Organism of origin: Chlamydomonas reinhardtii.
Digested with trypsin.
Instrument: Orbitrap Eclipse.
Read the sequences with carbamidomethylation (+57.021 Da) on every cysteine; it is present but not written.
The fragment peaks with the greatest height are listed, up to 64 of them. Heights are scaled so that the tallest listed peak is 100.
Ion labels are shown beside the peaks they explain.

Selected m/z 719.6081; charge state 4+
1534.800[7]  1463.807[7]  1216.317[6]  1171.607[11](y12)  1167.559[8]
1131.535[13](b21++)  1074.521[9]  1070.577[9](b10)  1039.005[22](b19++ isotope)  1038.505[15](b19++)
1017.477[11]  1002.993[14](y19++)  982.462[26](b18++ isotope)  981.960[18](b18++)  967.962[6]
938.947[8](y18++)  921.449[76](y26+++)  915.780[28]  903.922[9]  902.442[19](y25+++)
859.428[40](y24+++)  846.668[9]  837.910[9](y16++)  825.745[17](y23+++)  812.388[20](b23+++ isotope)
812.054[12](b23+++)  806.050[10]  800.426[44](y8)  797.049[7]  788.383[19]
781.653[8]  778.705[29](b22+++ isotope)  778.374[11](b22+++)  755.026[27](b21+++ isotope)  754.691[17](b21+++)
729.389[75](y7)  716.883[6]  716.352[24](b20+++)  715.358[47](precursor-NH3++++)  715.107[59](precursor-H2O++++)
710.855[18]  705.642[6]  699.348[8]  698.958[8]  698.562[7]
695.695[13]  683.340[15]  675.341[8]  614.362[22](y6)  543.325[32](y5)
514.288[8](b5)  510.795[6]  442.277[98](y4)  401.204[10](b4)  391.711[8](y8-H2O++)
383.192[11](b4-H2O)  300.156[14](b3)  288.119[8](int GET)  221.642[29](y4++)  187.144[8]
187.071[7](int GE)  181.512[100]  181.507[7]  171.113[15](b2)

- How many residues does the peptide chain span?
  Residues: 27.

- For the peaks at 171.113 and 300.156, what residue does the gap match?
  Taking the difference yields 129.043, in agreement with glutamate (E), residue mass 129.043.

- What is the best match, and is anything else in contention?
  IGETLEEVKAMMDEKGSNIADATPVAR - near certain, 99%

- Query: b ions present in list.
  b2, b3, b4, b5, b10, b18, b19, b20, b21, b22 and b23.